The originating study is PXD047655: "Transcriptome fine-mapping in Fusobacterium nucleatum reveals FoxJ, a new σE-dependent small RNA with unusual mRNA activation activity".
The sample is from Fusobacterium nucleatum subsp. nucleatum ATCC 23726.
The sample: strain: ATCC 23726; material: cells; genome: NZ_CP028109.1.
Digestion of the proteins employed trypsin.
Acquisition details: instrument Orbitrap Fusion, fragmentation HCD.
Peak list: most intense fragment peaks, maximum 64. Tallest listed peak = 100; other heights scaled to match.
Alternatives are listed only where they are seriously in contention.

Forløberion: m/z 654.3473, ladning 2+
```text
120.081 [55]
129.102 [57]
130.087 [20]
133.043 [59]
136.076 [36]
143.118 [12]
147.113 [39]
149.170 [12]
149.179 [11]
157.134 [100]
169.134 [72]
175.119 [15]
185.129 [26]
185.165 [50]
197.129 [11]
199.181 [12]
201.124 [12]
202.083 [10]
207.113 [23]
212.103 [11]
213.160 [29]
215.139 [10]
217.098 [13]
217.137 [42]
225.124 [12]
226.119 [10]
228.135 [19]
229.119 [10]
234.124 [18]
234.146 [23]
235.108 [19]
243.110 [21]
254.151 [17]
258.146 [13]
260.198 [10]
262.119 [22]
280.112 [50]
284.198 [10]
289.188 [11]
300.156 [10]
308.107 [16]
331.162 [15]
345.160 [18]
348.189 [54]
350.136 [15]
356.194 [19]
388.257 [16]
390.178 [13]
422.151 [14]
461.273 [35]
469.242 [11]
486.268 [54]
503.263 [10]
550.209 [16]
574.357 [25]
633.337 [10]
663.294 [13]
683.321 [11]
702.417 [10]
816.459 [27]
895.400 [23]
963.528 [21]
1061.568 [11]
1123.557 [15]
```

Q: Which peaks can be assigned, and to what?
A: 147.113 -> y1, 234.146 -> y2, 348.189 -> y3, 461.273 -> y4, 574.357 -> y5, 702.417 -> y6, 816.459 -> y7, 963.528 -> y8, 1123.557 -> y9, 185.129 -> b2, 345.160 -> b3, 129.102 -> y1-H2O, 130.087 -> y1-NH3, 331.162 -> y3-NH3, 157.134 -> a2, 356.194 -> internal NQL, 390.178 -> internal FNQ, 422.151 -> internal C[Carbamidomethyl]FN, 503.263 -> internal FNQL, 550.209 -> internal C[Carbamidomethyl]FNQ, 120.081 -> imm F, 133.043 -> imm C(cam)

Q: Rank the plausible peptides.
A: AIC[Carbamidomethyl]FNQLINSK (90%)